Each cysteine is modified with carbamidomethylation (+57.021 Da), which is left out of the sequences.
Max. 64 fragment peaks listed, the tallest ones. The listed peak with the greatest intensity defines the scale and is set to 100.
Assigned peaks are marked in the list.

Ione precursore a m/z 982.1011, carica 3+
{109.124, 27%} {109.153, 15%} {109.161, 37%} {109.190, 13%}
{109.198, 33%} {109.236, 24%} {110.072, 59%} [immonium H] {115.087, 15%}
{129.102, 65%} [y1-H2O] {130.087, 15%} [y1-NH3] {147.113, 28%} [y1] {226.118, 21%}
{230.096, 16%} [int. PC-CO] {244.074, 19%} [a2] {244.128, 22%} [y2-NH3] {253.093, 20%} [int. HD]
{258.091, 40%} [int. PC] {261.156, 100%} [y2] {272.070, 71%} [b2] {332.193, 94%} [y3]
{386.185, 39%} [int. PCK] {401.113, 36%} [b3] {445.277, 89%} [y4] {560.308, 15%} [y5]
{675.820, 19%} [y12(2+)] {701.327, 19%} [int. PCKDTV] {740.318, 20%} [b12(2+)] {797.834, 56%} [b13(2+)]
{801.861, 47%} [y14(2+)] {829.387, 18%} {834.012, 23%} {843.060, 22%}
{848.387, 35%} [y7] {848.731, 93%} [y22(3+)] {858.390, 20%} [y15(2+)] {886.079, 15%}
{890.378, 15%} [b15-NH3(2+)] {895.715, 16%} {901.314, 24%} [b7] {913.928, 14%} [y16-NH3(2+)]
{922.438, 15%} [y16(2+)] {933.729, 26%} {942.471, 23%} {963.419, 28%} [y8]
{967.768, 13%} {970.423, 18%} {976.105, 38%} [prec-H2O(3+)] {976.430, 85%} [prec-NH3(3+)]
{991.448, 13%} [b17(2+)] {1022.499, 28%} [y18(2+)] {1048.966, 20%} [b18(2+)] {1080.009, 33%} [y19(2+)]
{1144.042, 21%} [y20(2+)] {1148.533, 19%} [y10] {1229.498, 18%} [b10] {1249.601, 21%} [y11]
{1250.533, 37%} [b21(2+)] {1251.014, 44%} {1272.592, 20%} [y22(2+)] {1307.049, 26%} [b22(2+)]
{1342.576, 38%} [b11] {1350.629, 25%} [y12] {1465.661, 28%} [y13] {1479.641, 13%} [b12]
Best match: CQ[Ammonia-loss]EPCKDTVQIHDTTGKDCQDIANK
Posterior probability: 75%
Observed mass: 2943.281 Da

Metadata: Species: Felis catus. AA amyloid fibrils were extracted post-mortem from the kidney of a domestic short hair cat that died of renal failure in a shelter with high AA amyloidosis prevalence. The fibril extract was analysed by cryo-EM for structure and by LC-MS/MS to identify the fibril protein (serum amyloid A). There is a single proteomics run and no comparison groups. The sample: strain: domestic short hair; material: kidney; health: AA amyloidosis with renal failure; setting: animal shelter. The sample was digested using trypsin. Recorded with HCD fragmentation (instrument: Q Exactive).